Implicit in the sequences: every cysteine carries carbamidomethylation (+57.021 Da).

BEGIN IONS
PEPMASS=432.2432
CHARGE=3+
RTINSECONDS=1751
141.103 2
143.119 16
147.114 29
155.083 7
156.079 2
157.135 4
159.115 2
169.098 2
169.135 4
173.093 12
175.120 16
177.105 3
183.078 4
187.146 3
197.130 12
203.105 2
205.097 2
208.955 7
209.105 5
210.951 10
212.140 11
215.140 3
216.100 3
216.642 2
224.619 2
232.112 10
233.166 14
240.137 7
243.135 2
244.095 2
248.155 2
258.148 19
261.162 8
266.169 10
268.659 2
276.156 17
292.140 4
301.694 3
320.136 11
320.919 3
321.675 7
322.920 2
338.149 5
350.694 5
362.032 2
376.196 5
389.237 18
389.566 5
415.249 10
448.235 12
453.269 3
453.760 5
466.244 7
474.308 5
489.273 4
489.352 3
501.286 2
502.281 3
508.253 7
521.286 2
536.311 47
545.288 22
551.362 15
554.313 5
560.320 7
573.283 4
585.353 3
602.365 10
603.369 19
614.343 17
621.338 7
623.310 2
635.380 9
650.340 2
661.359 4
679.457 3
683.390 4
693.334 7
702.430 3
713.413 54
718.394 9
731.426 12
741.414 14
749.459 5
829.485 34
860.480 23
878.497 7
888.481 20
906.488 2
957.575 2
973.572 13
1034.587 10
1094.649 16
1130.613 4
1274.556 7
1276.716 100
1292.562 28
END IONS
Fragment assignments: y1 +K (147.114), y2 +E (276.156), y3 +I (389.237), y4 +F (536.311), y4^2 (268.659), y5 +V (635.380), y7 +PP (829.485), y7^2 (415.249), y8 +K (957.575), y9 +H (1094.649), b3 +EAH (338.149), b4 +K (466.244), b8 (906.488), y2-18 (258.148), b2-18 (183.078), b3-18 (320.136), b4-18 (448.235), b4-18^2 (224.619), b5-18 (545.288), b6-18^2 (321.675), b7-18 (741.414), b8-18 (888.481), b9-18^2 (501.286), b10-18 (1130.613), a2 (173.093), a8 (878.497), internal VFIE (489.273)
First choice: EAHKPPVFIEK, probability 99%
Modified residues: none
Formula: C61H95N15O16
Monoisotopic mass: 1293.7081 Da
Mass error: -0.3 ppm
Bonds covered: 8 of 10
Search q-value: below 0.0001
From protein: Palladin (PALLD, Q8WX93)
Protein's organism: Homo sapiens
Precursor neutral mass: 1293.708 Da

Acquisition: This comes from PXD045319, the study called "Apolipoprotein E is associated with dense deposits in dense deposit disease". Organism(s): Homo sapiens. Conditions of this sample: material: laser-microdissected glomeruli (FFPE kidney biopsy); clinical group: C3 glomerulonephritis. Enzyme used for proteolysis: trypsin.